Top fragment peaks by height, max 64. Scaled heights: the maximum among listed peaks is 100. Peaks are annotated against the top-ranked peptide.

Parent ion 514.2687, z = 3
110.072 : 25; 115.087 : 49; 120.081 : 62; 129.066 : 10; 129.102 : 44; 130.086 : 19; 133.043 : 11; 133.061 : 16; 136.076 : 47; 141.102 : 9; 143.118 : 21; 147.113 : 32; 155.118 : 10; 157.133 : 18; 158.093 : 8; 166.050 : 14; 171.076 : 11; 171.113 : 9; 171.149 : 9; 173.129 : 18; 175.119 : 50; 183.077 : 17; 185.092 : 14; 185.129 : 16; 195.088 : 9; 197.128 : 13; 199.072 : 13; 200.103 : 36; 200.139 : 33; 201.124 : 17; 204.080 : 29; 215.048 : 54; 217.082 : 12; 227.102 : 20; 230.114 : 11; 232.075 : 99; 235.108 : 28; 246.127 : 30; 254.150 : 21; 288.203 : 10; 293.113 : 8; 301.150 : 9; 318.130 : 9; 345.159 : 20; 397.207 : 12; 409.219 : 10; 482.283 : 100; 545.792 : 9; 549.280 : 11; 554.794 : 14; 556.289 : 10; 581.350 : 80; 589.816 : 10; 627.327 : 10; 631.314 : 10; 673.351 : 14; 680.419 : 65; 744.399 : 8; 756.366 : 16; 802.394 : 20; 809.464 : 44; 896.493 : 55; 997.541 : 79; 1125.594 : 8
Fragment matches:
* 110.072 = immonium H
* 133.043 = immonium C(cam)
* 157.133 = int. IA-28
* 158.093 = y1-17
* 175.119 = y1
* 185.129 = int. IA
* 195.088 = int. GH
* 199.072 = int. SE-18
* 200.103 = int. AQ
* 204.080 = a2
* 217.082 = int. SE
* 230.114 = int. QT
* 232.075 = b2
* 288.203 = y2
* 301.150 = int. AQT
* 318.130 = int. TSE
* 345.159 = b3
* 482.283 = y4
* 554.794 = y10-17(2+)
* 581.350 = y5
* 589.816 = y11-18(2+)
* 680.419 = y6
* 809.464 = y7
* 896.493 = y8
* 997.541 = y9
* 1125.594 = y10
Suggested sequence: AC(cam)IAQTSEVVGHLR
P(correct): 0.99
Could also be: -
Mods: carbamidomethylation on C2; Molecular formula: C64H109N21O21S; Theoretical neutral mass: 1539.7828 Da; Precursor error: +1.0 ppm; Matched intensity: 52%; Bond coverage: 11 of 13; From protein: Protein MIX23 (CCDC58, E6ZIU1); Taxon: Dicentrarchus labrax; Precursor neutral mass: 1539.784 Da; Order not shown by the fragments: A1-C2, G11-H12

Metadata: In terms of species, the sample is from Dicentrarchus labrax. Experimental condition: material: liver; time: 85 days of feeding. Proteins were proteolysed with trypsin. Instrument used: Q Exactive.